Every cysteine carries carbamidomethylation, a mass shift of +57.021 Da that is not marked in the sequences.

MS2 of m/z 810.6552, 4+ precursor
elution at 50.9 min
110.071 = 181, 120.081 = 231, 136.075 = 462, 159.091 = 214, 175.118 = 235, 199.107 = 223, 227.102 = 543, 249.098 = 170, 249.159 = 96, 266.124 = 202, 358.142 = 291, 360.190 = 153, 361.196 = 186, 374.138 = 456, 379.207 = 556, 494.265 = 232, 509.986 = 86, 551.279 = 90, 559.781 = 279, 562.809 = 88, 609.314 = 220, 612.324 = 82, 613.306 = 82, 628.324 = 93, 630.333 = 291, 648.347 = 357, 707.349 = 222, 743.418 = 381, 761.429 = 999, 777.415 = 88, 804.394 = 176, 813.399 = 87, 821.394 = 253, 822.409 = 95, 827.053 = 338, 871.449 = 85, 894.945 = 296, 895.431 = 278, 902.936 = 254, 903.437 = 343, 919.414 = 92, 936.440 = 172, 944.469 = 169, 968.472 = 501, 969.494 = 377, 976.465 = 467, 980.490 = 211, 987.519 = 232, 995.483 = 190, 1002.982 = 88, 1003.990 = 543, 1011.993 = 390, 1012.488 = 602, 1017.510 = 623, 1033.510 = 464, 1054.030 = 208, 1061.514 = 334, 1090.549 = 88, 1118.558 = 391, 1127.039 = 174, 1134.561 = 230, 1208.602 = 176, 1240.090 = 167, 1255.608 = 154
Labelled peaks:
175.118,y1
707.349,y6
936.440,y8
1033.510,y9
1134.561,y10
821.394,y14 2+
902.936,y15 2+
976.465,y16 2+
1011.993,y17 2+
1061.514,y18 2+
1127.039,y19 2+
1240.090,y21 2+
827.053,y21 3+
266.124,b2
379.207,b3
648.347,b6
761.429,b7
987.519,b9
494.265,b9 2+
1118.558,b10
559.781,b10 2+
609.314,b11 2+
919.414,y8-NH3
944.469,y16-CH4SO 2+
1002.982,y17-H2O 2+
249.098,b2-NH3
361.196,b3-H2O
630.333,b6-H2O
743.418,b7-H2O
551.279,b10-NH3 2+
199.107,int TP
227.102,int PE
358.142,int PEM
110.071,imm. H
120.081,imm. F
136.075,imm. Y
903.437,y15 2+ 13C
1012.488,y17 2+ 13C
Suggested sequence: QHLPATLPEMVAFYQELHTPTQGQTM[Oxidation]VR 0.95
Modifications: oxidation on M26
Elemental formula: C143H223N39O43S2
Error: +0.4 ppm
Explained intensity: 68%
Bonds covered: 15 of 27
Protein's organism: Homo sapiens
Neutral mass: 3238.592 Da
Residues whose order the peaks leave open: Q1-H2, P4-T6, P8-E9, Q15-H18, T21-Q22, G23-V27

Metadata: The sample is from Homo sapiens. The peptides come from proteins digested with trypsin. The fragments were produced by HCD.